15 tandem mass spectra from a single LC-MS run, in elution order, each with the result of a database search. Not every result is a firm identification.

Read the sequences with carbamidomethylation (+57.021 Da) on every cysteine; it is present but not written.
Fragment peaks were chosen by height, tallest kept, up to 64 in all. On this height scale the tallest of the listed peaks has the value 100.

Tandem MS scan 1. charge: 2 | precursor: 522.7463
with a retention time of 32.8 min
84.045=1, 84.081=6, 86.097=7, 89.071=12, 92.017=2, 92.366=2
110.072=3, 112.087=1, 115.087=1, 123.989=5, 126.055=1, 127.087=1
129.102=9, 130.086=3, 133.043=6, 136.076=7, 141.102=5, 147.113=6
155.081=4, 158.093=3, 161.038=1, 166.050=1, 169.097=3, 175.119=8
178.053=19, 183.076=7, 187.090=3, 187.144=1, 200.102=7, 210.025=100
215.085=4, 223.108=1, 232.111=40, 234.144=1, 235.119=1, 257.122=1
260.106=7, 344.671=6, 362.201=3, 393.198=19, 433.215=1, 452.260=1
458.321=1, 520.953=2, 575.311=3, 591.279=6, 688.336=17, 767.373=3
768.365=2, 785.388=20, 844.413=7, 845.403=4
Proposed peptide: CVPPGTSGNR, 98%
PTMs: only the fixed ones
Calculated monoisotopic mass: 1043.4818 Da
Explained peaks: 112.087 [R-NH3 immonium], 133.043 [a1], 158.093 [y1-NH3], 175.119 [y1], 232.111 [a2], 260.106 [b2], 344.671 [y7^2+], 393.198 [y8^2+], 433.215 [y4], 591.279 [y6], 688.336 [y7], 767.373 [y8-H2O], 768.365 [y8-NH3], 785.388 [y8]

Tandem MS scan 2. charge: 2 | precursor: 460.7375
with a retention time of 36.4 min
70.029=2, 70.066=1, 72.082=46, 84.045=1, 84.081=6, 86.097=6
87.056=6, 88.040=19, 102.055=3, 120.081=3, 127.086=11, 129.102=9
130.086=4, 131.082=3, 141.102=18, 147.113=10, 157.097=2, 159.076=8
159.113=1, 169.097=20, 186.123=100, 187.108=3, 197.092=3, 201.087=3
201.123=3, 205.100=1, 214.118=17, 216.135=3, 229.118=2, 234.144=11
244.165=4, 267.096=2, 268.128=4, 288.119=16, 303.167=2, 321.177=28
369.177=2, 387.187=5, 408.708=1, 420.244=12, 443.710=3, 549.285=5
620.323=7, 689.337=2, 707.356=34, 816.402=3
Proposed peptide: NVSAEVSSK, 99%
PTMs: none
Calculated monoisotopic mass: 919.4611 Da
Explained peaks: 72.082 [V immonium], 84.045 [E-H2O immonium], 84.081 [K-NH3 immonium], 87.056 [a1], 102.055 [E immonium], 129.102 [y1-H2O], 130.086 [y1-NH3], 131.082 [int. SA-CO], 147.113 [y1], 159.076 [int. SA], 159.113 [int. VS-CO], 169.097 [int. VS-H2O], 186.123 [a2], 187.108 [int. VS], 197.092 [b2-NH3], 201.087 [int. AE], 201.123 [int. EV-CO], 214.118 [b2], 216.135 [y2-H2O], 229.118 [int. EV], 234.144 [y2], 288.119 [int. SAE], 303.167 [y3-H2O], 321.177 [y3], 387.187 [int. VSAE], 420.244 [y4], 549.285 [y5], 620.323 [y6], 707.356 [y7]

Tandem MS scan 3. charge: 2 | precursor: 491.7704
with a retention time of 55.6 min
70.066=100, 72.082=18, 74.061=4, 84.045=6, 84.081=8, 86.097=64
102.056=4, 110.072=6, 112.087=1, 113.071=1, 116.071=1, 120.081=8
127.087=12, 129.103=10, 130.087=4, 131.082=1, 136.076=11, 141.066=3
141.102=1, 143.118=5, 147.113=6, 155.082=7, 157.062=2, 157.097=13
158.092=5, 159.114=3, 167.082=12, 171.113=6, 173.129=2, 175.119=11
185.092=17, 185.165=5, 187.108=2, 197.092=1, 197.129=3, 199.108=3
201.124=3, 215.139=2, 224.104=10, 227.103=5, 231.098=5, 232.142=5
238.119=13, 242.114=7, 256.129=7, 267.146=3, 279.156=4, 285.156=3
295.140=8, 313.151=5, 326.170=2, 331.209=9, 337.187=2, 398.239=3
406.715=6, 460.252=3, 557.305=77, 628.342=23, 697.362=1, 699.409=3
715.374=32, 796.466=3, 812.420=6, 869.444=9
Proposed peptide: LGPSAPEVGR, 99%
PTMs: none
Calculated monoisotopic mass: 981.5243 Da
Explained peaks: 70.066 [P immonium], 72.082 [V immonium], 84.045 [E-H2O immonium], 86.097 [L/I immonium], 102.056 [E immonium], 112.087 [R-NH3 immonium], 127.087 [int. GP-CO], 129.103 [int. VG-CO], 143.118 [a2], 155.082 [int. GP], 157.097 [int. VG], 158.092 [y1-NH3], 167.082 [int. PS-H2O], 171.113 [b2], 175.119 [y1], 185.092 [int. PS], 199.108 [int. PE-CO], 224.104 [int. GPS-H2O], 227.103 [int. PE], 232.142 [y2], 238.119 [int. PSA-H2O], 242.114 [int. GPS], 256.129 [int. PSA], 279.156 [y5^2+], 313.151 [int. GPSA], 326.170 [int. PEV], 331.209 [y3], 337.187 [b4-H2O], 406.715 [y8^2+], 460.252 [y4], 557.305 [y5], 628.342 [y6], 697.362 [y7-H2O], 715.374 [y7], 812.420 [y8], 869.444 [y9]

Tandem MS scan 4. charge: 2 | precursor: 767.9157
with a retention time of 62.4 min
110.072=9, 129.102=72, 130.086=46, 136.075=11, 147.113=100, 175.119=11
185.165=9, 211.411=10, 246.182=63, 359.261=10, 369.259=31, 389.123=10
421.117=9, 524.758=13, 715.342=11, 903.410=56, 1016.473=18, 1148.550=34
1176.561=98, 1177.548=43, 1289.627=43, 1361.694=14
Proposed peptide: RLVYTNENGEIVK, 45%; or RLVYTNENGELVK, 45%
Explained peaks for the leading candidate: 129.102 [y1-H2O], 130.086 [y1-NH3], 136.075 [Y immonium], 147.113 [y1], 246.182 [y2], 359.261 [y3], 369.259 [b3], 1148.550 [y10-H2O], 1176.561 [b10], 1289.627 [b11], 1361.694 [y12-NH3]

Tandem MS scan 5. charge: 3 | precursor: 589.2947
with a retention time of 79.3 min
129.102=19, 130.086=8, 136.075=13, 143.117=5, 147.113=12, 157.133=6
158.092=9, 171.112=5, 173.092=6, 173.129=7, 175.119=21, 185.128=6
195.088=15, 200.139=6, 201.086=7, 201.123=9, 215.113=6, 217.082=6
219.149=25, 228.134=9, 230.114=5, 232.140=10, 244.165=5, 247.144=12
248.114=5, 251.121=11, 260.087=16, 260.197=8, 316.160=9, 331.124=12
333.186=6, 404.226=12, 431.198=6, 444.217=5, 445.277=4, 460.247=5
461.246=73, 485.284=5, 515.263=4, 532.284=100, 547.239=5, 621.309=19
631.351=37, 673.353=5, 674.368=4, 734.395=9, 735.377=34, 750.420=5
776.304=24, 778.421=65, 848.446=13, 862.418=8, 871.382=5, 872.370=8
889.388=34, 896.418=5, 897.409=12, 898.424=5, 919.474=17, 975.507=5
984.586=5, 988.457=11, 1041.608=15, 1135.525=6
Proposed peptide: TDSKDDNLVFVAGATGR, 99%
PTMs: none
Calculated monoisotopic mass: 1764.8642 Da
Explained peaks: 143.117 [int. VA-CO], 158.092 [y1-NH3], 171.112 [int. VA], 173.092 [int. AT], 175.119 [y1], 200.139 [int. NL-CO], 215.113 [y2-NH3], 217.082 [b2], 219.149 [int. VF-CO], 228.134 [int. NL], 230.114 [int. GAT], 232.140 [y2], 247.144 [int. VF], 316.160 [y3-NH3], 333.186 [y3], 404.226 [y4], 444.217 [y5-NH3], 461.246 [y5], 532.284 [y6], 547.239 [b5], 631.351 [y7], 776.304 [b7], 778.421 [y8], 871.382 [b8-H2O], 872.370 [b8-NH3], 889.388 [b8], 988.457 [b9], 1135.525 [b10]

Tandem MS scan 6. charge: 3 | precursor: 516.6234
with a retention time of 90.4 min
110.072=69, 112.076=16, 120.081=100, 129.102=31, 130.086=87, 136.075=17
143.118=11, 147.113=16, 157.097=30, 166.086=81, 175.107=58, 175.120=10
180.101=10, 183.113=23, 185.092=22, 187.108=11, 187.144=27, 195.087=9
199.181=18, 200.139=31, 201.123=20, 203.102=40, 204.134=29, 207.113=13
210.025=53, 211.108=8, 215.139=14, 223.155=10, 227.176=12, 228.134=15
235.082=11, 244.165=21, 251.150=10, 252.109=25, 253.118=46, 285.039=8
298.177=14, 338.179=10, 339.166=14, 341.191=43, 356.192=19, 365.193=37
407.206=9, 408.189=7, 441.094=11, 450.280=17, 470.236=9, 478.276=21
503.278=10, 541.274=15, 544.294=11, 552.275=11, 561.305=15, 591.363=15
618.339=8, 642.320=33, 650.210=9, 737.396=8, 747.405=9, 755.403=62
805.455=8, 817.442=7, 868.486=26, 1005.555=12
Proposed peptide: TTLLNHILTAEHGK, 99%
PTMs: none
Calculated monoisotopic mass: 1546.8467 Da
Explained peaks: 110.072 [H immonium], 129.102 [y1-H2O], 130.086 [y1-NH3], 147.113 [y1], 175.107 [a2], 185.092 [b2-H2O], 187.108 [y2-NH3], 203.102 [b2], 204.134 [y2], 298.177 [b3-H2O], 341.191 [y3], 365.193 [int. LNH], 470.236 [y4], 478.276 [int. LLNH], 503.278 [y9^2+], 541.274 [y5], 642.320 [y6], 737.396 [y7-H2O], 755.403 [y7], 868.486 [y8], 1005.555 [y9]

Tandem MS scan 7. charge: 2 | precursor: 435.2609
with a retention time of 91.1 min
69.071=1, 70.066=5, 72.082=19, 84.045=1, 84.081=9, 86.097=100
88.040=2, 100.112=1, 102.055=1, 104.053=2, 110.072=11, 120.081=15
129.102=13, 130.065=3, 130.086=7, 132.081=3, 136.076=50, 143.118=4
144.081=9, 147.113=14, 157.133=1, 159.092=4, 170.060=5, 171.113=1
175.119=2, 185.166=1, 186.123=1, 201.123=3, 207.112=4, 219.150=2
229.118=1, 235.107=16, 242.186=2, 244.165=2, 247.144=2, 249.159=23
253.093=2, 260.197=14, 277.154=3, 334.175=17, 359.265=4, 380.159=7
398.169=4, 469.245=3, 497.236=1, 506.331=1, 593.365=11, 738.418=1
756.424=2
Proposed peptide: LYSFVIK, 99%
PTMs: none
Calculated monoisotopic mass: 868.5058 Da
Explained peaks: 72.082 [V immonium], 84.081 [K-NH3 immonium], 86.097 [L/I immonium], 120.081 [F immonium], 129.102 [y1-H2O], 130.086 [y1-NH3], 136.076 [Y immonium], 147.113 [y1], 207.112 [int. SF-CO], 219.150 [int. FV-CO], 235.107 [int. SF], 242.186 [y2-H2O], 247.144 [int. FV], 249.159 [a2], 260.197 [y2], 277.154 [b2], 334.175 [int. SFV], 359.265 [y3], 380.159 [int. YSF-H2O], 398.169 [int. YSF], 497.236 [int. YSFV], 506.331 [y4], 593.365 [y5], 738.418 [y6-H2O], 756.424 [y6]

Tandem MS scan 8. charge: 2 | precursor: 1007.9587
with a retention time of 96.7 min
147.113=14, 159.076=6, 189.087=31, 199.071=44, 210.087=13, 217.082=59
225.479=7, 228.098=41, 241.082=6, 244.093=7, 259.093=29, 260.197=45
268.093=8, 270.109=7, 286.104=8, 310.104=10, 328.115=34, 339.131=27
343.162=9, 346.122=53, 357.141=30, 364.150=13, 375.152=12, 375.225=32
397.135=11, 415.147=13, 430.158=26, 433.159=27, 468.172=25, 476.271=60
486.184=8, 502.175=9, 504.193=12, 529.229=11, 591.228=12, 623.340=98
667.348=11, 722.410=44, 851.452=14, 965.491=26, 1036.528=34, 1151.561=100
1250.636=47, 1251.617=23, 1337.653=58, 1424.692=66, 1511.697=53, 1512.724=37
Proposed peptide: ASSEESSSVDANEVFTDLK, 99%
PTMs: none
Calculated monoisotopic mass: 2013.9015 Da
Explained peaks: 147.113 [y1], 159.076 [b2], 189.087 [int. SE-CO], 199.071 [int. SE-H2O], 217.082 [int. SE], 228.098 [b3-H2O], 241.082 [int. EE-H2O], 244.093 [int. NE], 259.093 [int. EE], 260.197 [y2], 328.115 [int. SEE-H2O], 343.162 [int. NEV], 346.122 [int. SEE], 357.141 [b4-H2O], 364.150 [int. FTD], 375.152 [b4], 375.225 [y3], 430.158 [int. DANE], 433.159 [int. SSEE], 476.271 [y4], 486.184 [b5-H2O], 504.193 [b5], 591.228 [b6], 623.340 [y5], 722.410 [y6], 851.452 [y7], 965.491 [y8], 1036.528 [y9], 1151.561 [y10], 1250.636 [y11], 1337.653 [y12], 1424.692 [y13]

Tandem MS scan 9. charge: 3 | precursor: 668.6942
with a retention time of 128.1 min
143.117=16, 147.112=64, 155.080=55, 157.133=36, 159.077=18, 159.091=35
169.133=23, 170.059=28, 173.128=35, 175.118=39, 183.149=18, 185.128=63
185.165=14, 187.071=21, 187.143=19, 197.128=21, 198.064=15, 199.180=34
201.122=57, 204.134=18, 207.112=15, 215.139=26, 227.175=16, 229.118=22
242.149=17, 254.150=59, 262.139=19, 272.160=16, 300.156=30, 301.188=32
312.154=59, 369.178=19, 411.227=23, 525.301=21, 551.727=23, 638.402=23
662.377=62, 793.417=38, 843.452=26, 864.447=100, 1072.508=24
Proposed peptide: QTITVLALDNAAMSSLLDK, 90%
PTMs: none
Calculated monoisotopic mass: 2003.0609 Da
Explained peaks: 147.112 [y1], 262.139 [y2], 300.156 [int. ALD], 525.301 [b5-H2O], 662.377 [y6], 793.417 [y7], 864.447 [y8]

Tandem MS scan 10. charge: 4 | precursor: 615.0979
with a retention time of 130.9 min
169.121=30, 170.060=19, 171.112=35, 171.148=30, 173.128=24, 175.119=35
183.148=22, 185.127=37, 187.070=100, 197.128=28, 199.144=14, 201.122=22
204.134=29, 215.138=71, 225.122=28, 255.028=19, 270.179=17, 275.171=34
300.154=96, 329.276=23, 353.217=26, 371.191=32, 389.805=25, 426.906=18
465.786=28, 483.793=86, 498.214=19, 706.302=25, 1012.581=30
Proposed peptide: DALAVVAEIAHQVKPEEIVGIAGK, 90%
PTMs: none
Calculated monoisotopic mass: 2456.3639 Da
Explained peaks: 187.070 [b2], 204.134 [y2], 270.179 [int. AVV], 275.171 [y3], 300.154 [b3], 371.191 [b4]

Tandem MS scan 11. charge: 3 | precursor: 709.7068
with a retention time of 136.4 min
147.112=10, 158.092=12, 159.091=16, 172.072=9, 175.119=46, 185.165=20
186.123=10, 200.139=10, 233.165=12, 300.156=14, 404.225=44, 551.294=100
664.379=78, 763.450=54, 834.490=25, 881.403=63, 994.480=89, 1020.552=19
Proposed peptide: VITDHGEELIADAVLFATGR, 90%
PTMs: none
Calculated monoisotopic mass: 2126.1008 Da
Explained peaks: 158.092 [y1-NH3], 175.119 [y1], 185.165 [a2], 300.156 [int. IAD], 404.225 [y4], 551.294 [y5], 664.379 [y6], 763.450 [y7], 834.490 [y8], 881.403 [b8], 994.480 [b9], 1020.552 [y10]

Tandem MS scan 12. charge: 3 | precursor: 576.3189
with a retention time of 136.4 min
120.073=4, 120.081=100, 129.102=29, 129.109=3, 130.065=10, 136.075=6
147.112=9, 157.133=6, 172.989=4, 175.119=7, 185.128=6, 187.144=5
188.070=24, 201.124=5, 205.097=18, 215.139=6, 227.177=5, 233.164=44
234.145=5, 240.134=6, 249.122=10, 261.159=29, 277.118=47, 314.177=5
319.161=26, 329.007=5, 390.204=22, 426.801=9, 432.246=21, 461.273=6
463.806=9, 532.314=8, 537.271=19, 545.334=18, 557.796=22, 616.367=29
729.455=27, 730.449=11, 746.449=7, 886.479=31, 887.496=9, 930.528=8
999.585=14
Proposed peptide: FIFEIFPSTLANLSK, 99%
PTMs: none
Calculated monoisotopic mass: 1725.9342 Da
Explained peaks: 120.081 [F immonium], 129.102 [y1-H2O], 147.112 [y1], 233.164 [a2], 234.145 [y2], 261.159 [b2], 390.204 [int. IFE], 461.273 [y4], 532.314 [y5], 537.271 [b4], 746.449 [y7], 930.528 [y9]
Looks chimeric with: KTILSVEDIIALIGDK (3+, m/z 576.68): 319.161 [y3], 432.246 [y4], 545.334 [y5], 616.367 [y6], 729.455 [y7]

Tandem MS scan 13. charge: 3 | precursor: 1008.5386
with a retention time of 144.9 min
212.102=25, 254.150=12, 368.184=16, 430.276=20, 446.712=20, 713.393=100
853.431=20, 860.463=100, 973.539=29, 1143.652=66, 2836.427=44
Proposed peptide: QVVALCQAPFLLDDPNVGLLFPADAIAR, 60%
Explained peaks: 212.102 [int. PN], 430.276 [y4], 713.393 [y7], 853.431 [b8-NH3], 860.463 [y8], 973.539 [y9], 1143.652 [y11]

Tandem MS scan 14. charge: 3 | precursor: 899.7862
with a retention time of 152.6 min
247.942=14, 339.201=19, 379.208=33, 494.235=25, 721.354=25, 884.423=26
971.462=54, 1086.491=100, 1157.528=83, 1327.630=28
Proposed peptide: SVLGLEPEFGLVEGLADSYNLDFGR, 90%
PTMs: none
Calculated monoisotopic mass: 2696.3334 Da
Explained peaks: 339.201 [b4-H2O], 379.208 [y3], 494.235 [y4], 721.354 [y6], 884.423 [y7], 971.462 [y8], 1086.491 [y9], 1157.528 [y10], 1327.630 [y12]

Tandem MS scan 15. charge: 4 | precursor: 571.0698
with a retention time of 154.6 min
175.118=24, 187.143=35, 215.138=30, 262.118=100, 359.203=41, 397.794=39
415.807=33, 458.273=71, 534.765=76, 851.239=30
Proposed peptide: FNVPLAHMIIAGADFILVPSR, 60%
Explained peaks: 175.118 [y1], 262.118 [b2], 359.203 [y3], 458.273 [y4]

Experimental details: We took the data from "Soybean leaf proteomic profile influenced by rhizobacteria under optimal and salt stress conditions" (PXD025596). Source organism: Glycine max. Soybean seeds were inoculated with the rhizobacteria Rhizobium sp. SL42, Hydrogenophaga sp. SL48, or both, with or without Bradyrhizobium japonicum, and grown under optimal or 150 mM NaCl conditions. Leaf proteomes were compared between inoculated and control plants to study growth promotion and salt stress responses. Conditions of this sample: material: leaf; setting: growth chamber, vermiculite; time: 28 days after planting. The peptides result from digestion with trypsin. The peptides were measured on Q Exactive HF.